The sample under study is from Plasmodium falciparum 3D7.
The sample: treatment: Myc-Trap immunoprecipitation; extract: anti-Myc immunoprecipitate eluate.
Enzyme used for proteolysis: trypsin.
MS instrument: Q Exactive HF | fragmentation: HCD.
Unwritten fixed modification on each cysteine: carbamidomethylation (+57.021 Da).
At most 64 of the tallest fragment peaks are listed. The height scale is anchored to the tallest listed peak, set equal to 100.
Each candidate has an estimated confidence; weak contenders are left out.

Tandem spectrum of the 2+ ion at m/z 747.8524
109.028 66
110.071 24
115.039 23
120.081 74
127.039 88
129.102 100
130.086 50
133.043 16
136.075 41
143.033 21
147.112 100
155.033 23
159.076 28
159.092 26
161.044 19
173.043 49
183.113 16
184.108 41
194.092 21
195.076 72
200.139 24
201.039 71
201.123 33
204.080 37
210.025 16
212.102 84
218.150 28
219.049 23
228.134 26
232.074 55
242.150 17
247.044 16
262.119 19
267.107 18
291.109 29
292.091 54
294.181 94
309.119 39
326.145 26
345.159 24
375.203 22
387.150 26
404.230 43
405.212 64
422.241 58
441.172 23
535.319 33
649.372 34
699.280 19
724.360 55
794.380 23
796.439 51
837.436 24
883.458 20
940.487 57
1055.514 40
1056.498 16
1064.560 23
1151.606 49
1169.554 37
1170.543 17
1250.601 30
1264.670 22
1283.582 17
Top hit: NPNNDGSFNIQFK
Confidence: almost certain
Modified residues: none
Calculated mass: 1493.6899 Da
Precursor error: +0.2 ppm
Explained intensity: 54%
Bonds covered: 11 of 12
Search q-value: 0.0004
Neutral mass: 1493.690 Da
Order not shown by the fragments: N1-P2
Labelled peaks:
- immonium F, 120.08
- y(1)-H2O, 129.10
- y(1)-NH3, 130.09
- y(1), 147.11
- a(2), 184.11
- b(2)-H2O, 194.09
- b(2)-NH3, 195.08
- int(NI-CO), 200.14
- b(2), 212.10
- int(NI), 228.13
- int(IQ), 242.15
- int(FN), 262.12
- y(2), 294.18
- b(3)-NH3, 309.12
- b(3), 326.15
- int(FNI), 375.20
- y(3)-H2O, 404.23
- y(3)-NH3, 405.21
- y(3), 422.24
- int(PNND), 441.17
- y(4), 535.32
- y(5), 649.37
- b(7), 699.28
- y(6), 796.44
- y(7), 883.46
- y(8), 940.49
- y(9), 1055.51
- y(10), 1169.55
- y(11), 1283.58